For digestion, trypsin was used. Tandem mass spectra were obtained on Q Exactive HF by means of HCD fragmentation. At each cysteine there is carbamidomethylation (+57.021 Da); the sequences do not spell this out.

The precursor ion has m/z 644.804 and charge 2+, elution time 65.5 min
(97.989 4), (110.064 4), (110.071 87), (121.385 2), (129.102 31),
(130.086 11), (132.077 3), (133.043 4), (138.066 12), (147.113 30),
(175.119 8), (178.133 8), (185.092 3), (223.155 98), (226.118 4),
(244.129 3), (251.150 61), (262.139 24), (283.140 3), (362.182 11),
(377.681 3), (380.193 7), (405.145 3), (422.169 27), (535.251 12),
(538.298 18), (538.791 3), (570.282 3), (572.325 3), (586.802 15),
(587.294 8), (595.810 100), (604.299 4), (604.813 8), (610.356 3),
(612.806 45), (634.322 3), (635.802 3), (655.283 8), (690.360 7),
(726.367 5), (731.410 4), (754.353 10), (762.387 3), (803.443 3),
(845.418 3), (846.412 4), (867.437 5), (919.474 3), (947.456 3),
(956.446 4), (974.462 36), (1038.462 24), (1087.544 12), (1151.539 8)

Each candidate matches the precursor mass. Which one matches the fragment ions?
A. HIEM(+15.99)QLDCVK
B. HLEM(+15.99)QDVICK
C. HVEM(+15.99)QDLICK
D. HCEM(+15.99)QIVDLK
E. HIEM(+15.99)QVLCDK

HIEM(+15.99)QVLCDK, option E. Matched b and y ions by option: 8 for A, 8 for B, 2 for C, 2 for D and 14 for E.

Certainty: confident, 99%
Fragment ions: 147.11 -> y1; 262.14 -> y2; 422.17 -> y3; 535.25 -> y4; 634.32 -> y5; 762.39 -> y6; 1038.46 -> y8; 1151.54 -> y9; 251.15 -> b2; 380.19 -> b3; 655.28 -> b5; 754.35 -> b6; 377.68 -> b6^2; 867.44 -> b7; 129.10 -> y1-H2O; 130.09 -> y1-NH3; 244.13 -> y2-H2O; 405.15 -> y3-NH3; 845.42 -> y7-CH4SO; 974.46 -> y8-CH4SO; 1087.54 -> y9-CH4SO; 362.18 -> b3-H2O; 690.36 -> b6-CH4SO; 803.44 -> b7-CH4SO; 223.16 -> a2; 612.81 -> precursor-CH4SO^2; 635.80 -> precursor-H2O^2; 110.07 -> immonium H; 133.04 -> immonium C(cam)